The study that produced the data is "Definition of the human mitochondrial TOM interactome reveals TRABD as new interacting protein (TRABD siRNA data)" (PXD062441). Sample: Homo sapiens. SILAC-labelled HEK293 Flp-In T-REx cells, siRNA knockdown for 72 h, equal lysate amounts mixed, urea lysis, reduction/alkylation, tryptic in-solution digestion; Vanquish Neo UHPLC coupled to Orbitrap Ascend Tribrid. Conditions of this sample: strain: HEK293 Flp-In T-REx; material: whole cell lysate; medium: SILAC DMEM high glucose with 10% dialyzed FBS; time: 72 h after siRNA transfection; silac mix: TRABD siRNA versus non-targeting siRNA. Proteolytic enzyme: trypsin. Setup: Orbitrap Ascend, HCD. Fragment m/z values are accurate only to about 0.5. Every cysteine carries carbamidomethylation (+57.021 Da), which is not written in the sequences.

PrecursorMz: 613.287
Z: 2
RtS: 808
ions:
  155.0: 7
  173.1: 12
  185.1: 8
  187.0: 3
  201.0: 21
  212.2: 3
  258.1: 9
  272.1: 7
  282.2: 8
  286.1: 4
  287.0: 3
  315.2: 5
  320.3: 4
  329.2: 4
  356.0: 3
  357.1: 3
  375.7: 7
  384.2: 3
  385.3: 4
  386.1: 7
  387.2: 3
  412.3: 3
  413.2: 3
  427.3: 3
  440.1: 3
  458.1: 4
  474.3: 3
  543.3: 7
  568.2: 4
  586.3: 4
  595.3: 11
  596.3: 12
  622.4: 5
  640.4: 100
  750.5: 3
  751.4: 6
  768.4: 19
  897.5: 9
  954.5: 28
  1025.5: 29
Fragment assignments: 640.4 is y6, 1025.5 is y10, 954.5 is y9, 201.0 is b2, 768.4 is y7, 173.1 is a2, 897.5 is y8, 185.1 is y1, 272.1 is b3, 543.3 is y5, 751.4 is y7-NH3, 622.4 is y6-H2O, 458.1 is b5, 568.2 is b6-H2O, 586.3 is b6, 329.2 is b4, 385.3 is y3, 440.1 is b5-H2O, 750.5 is y7-H2O
Top hit: AEAGEQPGTAER[+10.0083], probability 0.99
Elemental formula: C42[13C]6H78N12[15N]4O21
Share of listed intensity explained: 72%
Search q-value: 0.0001
Organism: Homo sapiens
Measured neutral mass: 1224.559 Da